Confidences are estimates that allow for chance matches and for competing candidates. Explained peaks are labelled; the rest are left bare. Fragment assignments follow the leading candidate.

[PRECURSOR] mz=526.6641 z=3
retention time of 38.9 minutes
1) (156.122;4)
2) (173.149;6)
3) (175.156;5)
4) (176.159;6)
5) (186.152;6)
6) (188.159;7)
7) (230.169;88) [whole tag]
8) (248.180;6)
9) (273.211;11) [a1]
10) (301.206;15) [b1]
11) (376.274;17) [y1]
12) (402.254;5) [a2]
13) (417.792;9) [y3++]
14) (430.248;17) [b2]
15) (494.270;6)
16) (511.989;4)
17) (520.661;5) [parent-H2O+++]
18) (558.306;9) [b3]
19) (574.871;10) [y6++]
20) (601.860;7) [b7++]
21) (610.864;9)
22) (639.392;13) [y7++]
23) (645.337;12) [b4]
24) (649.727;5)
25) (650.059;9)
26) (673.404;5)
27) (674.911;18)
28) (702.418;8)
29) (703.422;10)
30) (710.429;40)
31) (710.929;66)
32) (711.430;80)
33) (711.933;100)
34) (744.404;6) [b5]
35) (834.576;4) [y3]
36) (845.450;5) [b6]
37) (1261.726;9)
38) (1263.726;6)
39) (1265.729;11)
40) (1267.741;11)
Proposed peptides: {"[TMT6plex]-AEQSVTK[TMT6plex]K[TMT6plex]": "99%"}
Mods: a TMT 6/10/11-plex tag on the N-terminus, a TMT 6/10/11-plex tag on K7 and a TMT 6/10/11-plex tag on K8
Molecular formula: C61[13C]12H127N14[15N]3O20
Theoretical neutral mass: 1576.9757 Da
Mass error: -3.3 ppm
Matched intensity: 35%
Backbone bonds with an ion: 7 of 7
Order taken from the database: none

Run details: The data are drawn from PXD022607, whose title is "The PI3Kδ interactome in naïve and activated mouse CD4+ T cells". Origin (species): Mus musculus. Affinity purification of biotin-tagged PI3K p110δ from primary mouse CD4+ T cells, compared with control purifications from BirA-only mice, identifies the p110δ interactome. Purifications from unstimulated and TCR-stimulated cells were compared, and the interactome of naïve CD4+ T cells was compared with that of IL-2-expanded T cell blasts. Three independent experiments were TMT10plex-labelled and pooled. Cleaved with trypsin. Spectra were recorded on Q Exactive Plus using HCD fragmentation.